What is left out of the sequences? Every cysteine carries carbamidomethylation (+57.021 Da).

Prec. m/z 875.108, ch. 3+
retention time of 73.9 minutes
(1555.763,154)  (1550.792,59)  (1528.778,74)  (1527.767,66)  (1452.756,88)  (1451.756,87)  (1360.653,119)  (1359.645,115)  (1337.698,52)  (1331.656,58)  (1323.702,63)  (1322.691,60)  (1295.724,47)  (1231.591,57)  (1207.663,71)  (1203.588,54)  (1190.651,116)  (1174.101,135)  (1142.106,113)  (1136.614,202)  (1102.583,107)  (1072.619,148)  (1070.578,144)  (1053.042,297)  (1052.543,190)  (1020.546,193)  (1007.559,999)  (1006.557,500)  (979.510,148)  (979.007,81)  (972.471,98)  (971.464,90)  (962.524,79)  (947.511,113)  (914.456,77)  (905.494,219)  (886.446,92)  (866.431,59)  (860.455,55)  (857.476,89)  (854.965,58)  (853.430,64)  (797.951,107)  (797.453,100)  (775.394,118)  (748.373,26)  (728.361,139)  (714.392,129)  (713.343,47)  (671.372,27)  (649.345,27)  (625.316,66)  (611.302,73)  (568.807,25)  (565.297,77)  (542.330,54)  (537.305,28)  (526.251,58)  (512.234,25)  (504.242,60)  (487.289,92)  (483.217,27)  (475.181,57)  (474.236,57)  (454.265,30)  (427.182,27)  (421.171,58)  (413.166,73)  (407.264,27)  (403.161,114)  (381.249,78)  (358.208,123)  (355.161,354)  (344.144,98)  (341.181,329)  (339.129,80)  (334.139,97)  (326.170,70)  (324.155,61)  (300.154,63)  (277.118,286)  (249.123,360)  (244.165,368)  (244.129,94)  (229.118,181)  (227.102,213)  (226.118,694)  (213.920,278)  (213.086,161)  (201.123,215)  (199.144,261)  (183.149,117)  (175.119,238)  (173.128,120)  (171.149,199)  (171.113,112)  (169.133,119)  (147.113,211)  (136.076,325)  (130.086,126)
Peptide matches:
1. IGRFGYGYGPYQPVPEQPLYPQP (highly likely)
Theoretical neutral mass: 2622.2907 Da | Matched intensity: 23% | Bonds covered: 10 of 22 | Measured neutral mass: 2622.302 Da | Specificity: one end was not made by the enzyme | Residues whose order the peaks leave open: I1-G2, R3-Y8, P10-Y11, P13-V14, P15-Q17, P18-L19, Q22-P23
Peak annotations:
  244.129 y2 +QP
  341.181 y3 +P
  504.242 y4 +Y
  714.392 y6 +PL
  171.113 b2 +IG
  914.456 b8
  971.464 b9 +G
  1231.591 b11 +PY
  1359.645 b12 +Q
  1555.763 b14 +PV
  226.118 y2-18
  227.102 y2-17
  324.155 y3-17
  526.251 b10-17(2+)
  1203.588 a11
  1331.656 a12
  1527.767 a14
  136.076 Y immonium
  972.471 b9 13C
  1360.653 b12 13C
  1528.778 a14 13C

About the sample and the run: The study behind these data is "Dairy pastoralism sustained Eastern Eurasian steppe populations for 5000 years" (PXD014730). organism=Homo sapiens. Conditions of this sample: material: dental calculus; extract: demineralized, SP3 protein extraction. The proteins underwent trypsin digestion. Instrument for these spectra: Q Exactive.